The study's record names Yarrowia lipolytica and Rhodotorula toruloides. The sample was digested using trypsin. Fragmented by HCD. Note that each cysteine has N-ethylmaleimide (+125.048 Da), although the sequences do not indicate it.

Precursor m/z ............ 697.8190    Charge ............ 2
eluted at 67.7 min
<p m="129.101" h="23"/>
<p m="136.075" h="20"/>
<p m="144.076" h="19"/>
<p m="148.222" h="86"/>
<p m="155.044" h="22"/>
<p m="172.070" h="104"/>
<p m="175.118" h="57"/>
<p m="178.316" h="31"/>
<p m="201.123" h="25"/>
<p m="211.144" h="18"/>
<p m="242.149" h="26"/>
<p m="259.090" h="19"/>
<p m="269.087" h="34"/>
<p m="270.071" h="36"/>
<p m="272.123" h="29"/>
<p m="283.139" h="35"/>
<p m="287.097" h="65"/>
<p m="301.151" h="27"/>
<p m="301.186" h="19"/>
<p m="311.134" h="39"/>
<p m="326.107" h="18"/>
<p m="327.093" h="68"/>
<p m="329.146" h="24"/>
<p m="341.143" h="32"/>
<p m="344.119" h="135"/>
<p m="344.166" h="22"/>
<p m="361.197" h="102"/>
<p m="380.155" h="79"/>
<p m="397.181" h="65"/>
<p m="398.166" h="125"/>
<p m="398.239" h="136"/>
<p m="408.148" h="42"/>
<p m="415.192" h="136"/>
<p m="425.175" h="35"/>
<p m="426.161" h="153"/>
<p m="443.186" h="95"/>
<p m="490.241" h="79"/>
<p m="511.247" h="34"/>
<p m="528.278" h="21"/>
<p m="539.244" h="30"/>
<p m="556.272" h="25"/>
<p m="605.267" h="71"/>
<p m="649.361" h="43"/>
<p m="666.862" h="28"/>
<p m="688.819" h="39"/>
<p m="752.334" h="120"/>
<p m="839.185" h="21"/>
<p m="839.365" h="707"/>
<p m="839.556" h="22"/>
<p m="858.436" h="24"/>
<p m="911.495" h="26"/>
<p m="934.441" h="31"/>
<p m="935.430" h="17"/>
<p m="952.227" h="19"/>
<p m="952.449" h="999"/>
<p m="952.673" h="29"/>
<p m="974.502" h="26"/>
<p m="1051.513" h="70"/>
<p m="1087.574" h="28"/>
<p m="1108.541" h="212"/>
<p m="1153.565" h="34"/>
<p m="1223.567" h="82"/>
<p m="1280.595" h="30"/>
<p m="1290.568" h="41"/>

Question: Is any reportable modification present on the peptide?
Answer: No reportable modification.

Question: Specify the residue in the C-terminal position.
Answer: R, arginine.

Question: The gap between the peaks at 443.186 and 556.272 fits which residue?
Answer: Peak-to-peak difference 113.086; matches leucine or isoleucine (L/I), residue mass 113.084.

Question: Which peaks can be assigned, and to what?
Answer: [(175.118, "y1 +R"), (361.197, "y2 +W"), (490.241, "y3 +E"), (605.267, "y4 +D"), (752.334, "y5 +F"), (839.365, "y6 +S"), (952.449, "y7 +I"), (1051.513, "y8 +V"), (1108.541, "y9 +G"), (1223.567, "y10 +D"), (1280.595, "y11 +G"), (172.070, "b2 +NG"), (287.097, "b3 +D"), (344.119, "b4 +G"), (443.186, "b5 +V"), (556.272, "b6 +I"), (934.441, "y7-H2O"), (935.430, "y7-NH3"), (155.044, "b2-NH3"), (269.087, "b3-H2O"), (270.071, "b3-NH3"), (326.107, "b4-H2O"), (327.093, "b4-NH3"), (425.175, "b5-H2O"), (426.161, "b5-NH3"), (539.244, "b6-NH3"), (144.076, "a2"), (415.192, "a5"), (528.278, "a6"), (688.819, "p-H2O^2"), (201.123, "int(IS)"), (272.123, "int(DGV)"), (329.146, "int(GDGV)")]

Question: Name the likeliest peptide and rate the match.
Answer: NGDGVISFDEWR 0.99

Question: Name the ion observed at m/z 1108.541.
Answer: Assignment for m/z 1108.541: y9, i.e. the last 9 residues (GVISFDEWR), charge 1+.

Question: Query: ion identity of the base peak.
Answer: It is y7 at m/z 952.449: the last 7 residues (ISFDEWR), charge 1+.

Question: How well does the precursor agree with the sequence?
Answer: The m/z should be 697.8204 in theory, so the error is -2.0 ppm.

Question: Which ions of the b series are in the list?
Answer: b2, b3, b4, b5 and b6.